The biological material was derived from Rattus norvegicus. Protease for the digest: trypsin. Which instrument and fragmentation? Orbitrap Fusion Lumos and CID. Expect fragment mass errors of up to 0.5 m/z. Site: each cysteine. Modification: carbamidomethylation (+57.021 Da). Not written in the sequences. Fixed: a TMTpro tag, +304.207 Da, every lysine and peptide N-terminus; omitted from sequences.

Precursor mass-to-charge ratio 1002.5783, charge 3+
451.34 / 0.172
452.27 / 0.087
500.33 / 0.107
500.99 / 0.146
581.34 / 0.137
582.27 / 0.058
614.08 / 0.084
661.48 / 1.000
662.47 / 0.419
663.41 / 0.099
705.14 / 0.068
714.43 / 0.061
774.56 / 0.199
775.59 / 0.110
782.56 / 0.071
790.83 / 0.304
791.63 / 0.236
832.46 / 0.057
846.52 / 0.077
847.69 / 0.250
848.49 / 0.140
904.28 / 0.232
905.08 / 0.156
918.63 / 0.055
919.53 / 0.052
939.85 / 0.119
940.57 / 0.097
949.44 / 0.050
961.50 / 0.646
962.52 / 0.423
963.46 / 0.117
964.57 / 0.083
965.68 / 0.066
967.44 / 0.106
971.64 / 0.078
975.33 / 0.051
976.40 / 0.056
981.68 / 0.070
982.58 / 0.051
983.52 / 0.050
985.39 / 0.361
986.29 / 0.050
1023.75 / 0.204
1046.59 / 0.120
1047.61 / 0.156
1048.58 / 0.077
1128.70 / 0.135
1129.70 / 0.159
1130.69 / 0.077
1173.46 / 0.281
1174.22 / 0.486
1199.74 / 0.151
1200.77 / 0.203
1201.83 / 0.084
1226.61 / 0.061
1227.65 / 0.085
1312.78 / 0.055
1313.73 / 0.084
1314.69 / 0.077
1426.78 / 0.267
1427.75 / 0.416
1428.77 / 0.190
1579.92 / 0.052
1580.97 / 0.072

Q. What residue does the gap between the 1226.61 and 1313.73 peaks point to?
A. Measured gap 87.12 versus residue mass 87.03: a match to serine (S).

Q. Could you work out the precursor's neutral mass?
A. Computed: 3004.713 Da. Method: (m/z − 1.00728) × 3.

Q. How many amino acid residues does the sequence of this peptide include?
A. Number of residues: 24.

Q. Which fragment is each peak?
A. {"451.34": "y1", "500.33": "y6 2+", "614.08": "b10 2+", "661.48": "y3", "662.47": "y3 iso1", "774.56": "y4", "775.59": "y4 iso1", "790.83": "y12 2+ or b14 2+", "832.46": "b6", "904.28": "b16 2+", "939.85": "b17 2+", "961.50": "b7", "962.52": "b7 iso1", "981.68": "y6-H2O", "982.58": "y6-H2O iso1", "1128.70": "y7", "1173.46": "b21 2+", "1199.74": "y8", "1226.61": "b10", "1312.78": "y9", "1313.73": "b11", "1314.69": "b11 iso1", "1426.78": "b12", "1579.92": "y12", "1580.97": "b14"}

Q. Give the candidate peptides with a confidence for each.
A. SSAGPQEPPASLPGLIAEPQLPLK - 99%